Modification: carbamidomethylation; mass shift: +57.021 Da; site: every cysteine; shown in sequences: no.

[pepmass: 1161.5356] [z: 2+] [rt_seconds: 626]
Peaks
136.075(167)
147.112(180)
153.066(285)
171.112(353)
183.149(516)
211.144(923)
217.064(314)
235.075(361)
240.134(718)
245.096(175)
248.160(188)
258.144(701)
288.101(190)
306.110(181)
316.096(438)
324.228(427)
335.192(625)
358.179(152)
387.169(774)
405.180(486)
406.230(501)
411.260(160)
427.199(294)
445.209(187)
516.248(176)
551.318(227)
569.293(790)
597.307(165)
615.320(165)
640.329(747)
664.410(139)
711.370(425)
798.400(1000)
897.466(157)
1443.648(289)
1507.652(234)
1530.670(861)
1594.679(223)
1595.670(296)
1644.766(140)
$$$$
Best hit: VASM[+15.9949]PLISSTCDM[+15.9949]VSAAYASTK
Posterior probability: 0.99
Elemental formula: C96H160N24O36S3
Theoretical neutral mass: 2321.0589 Da
Matched intensity: 90%
Observed mass: 2321.057 Da
What each peak is:
798.40  y8
211.14  PL internal
1530.67  y15-CH4SO
569.29  y5
387.17  b4-H2O
640.33  y6
240.13  b3-H2O
258.14  b3
335.19  y3
183.15  PL-CO internal
406.23  y4
405.18  b4
324.23  PLI internal
711.37  y7
235.08  SM[+15.9949] internal
171.11  b2
217.06  SM[+15.9949]-H2O internal
1595.67  y15 isotope
1443.65  y14-CH4SO
1507.65  y14
551.32  b6-CH4SO
1594.68  y15
288.10  ASM[+15.9949]-H2O internal
248.16  y2
445.21  SM[+15.9949]PL internal
306.11  ASM[+15.9949] internal
147.11  y1
245.10  M[+15.9949]P internal
136.08  immonium Y
615.32  b6
597.31  b6-H2O
411.26  PLIS internal
897.47  y9
358.18  M[+15.9949]PL internal

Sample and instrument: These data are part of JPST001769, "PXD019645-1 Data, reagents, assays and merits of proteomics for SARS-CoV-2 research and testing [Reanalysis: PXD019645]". The peptides result from digestion with trypsin. The data come from Orbitrap Fusion Lumos.